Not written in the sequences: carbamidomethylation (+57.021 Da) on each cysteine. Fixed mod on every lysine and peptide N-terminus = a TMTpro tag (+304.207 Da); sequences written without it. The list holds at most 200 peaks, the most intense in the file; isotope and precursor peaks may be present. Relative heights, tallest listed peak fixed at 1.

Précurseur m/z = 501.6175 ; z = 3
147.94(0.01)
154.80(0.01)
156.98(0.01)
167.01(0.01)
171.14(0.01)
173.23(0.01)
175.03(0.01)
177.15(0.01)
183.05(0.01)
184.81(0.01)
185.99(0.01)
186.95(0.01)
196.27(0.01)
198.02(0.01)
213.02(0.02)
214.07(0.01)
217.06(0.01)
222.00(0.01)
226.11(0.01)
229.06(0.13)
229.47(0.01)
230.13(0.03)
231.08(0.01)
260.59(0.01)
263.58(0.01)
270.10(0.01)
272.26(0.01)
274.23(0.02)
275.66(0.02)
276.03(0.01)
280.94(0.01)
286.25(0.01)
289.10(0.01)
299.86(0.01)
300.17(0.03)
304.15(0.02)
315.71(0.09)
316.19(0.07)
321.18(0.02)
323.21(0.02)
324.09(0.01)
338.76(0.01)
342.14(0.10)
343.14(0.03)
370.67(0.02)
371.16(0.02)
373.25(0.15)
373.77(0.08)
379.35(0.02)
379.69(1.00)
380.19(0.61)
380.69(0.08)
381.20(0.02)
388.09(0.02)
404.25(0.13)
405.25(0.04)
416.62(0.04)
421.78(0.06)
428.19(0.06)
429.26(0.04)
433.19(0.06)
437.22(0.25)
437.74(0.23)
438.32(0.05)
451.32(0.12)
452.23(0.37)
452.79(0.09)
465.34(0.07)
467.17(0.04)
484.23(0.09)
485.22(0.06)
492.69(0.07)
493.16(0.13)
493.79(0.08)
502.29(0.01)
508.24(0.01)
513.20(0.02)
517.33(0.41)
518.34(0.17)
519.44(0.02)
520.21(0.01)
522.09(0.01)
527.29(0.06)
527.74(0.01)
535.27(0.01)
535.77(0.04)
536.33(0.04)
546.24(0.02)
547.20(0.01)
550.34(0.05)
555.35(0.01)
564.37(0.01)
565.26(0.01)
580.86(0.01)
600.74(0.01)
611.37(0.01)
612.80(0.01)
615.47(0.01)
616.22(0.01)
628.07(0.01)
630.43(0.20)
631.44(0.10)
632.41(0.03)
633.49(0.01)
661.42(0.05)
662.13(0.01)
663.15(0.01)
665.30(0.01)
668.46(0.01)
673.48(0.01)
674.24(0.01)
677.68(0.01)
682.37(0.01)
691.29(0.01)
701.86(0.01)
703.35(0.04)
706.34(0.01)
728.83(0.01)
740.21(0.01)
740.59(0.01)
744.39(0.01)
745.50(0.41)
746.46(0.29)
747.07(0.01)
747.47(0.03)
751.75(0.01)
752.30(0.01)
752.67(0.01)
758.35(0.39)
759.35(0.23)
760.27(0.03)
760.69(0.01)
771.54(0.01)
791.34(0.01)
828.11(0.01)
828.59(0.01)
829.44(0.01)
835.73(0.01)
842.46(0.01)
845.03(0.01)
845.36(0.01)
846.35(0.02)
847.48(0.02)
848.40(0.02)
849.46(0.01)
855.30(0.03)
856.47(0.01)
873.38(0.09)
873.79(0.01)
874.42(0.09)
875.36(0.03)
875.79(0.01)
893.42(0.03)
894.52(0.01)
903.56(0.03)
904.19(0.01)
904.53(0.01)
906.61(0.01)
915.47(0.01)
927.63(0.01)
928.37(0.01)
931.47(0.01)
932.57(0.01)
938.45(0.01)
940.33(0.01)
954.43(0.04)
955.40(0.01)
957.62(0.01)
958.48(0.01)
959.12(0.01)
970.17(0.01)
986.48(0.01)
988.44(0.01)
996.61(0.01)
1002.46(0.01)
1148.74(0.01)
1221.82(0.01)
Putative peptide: VILDPDLEER
Match confidence: secure, 99%
Chemical formula: C60[13C]7H112N14[15N]2O22
Error: -0.4 ppm
Protein match: Small ribosomal subunit protein bS6 (rpsF, A0ABY3WY54)
Protein positions: 8-17
Specificity: one end was not made by the enzyme
Order not shown by the fragments: E9-R10
Fragment annotation:
y2 304.15
y3 433.19
y4 546.24
y5 661.42
y6 758.35
y6 2+ 379.69
y7 873.38
y7 2+ 437.22
y8 2+ 493.79
y9 2+ 550.34
b1 404.25
b2 517.33
b3 630.43
b3 2+ 315.71
b4 745.50
b4 2+ 373.25
b5 2+ 421.78
b7 2+ 535.77
y6-H2O 2+ 370.67
y7-H2O 2+ 428.19
b1 M+1 405.25
b2 M+1 518.34
b3 M+1 631.44
y6 M+1 759.35

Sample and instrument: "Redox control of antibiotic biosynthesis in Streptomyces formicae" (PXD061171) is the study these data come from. The analysed material came from Streptomyces formicae. The sample: material: whole-cell biomass; medium: SFM agar; time: 5 days growth. Protease: trypsin. Instrument: Orbitrap Eclipse; fragmentation: CID. Low-resolution MS/MS; allow 0.5 m/z on fragment masses.